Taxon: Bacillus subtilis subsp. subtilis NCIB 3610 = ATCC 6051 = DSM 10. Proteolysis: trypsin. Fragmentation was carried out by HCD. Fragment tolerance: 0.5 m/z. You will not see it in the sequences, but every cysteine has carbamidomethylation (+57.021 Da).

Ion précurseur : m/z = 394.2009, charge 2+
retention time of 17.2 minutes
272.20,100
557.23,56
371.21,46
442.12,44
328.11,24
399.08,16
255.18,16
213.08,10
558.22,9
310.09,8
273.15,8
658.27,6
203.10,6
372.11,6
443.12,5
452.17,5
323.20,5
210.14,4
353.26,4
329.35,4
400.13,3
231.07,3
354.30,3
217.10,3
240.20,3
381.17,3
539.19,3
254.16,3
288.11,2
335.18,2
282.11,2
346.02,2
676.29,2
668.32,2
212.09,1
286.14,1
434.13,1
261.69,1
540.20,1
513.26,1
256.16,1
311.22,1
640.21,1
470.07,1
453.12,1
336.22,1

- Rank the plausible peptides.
  ETDAVPR (secure)

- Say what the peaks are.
  a2 (203.10); b2-H2O (213.08); b2 (231.07); y2-H2O (254.16); y2-NH3 (255.18); y2 (272.20); b3-H2O (328.11); y3-H2O (353.26); y3 (371.21); y3 iso1 (372.11); b4-H2O (399.08); b4-H2O iso1 (400.13); y4 (442.12); y4 iso1 (443.12); y5-H2O (539.19); y5 (557.23); y5 iso1 (558.22); y6 (658.27)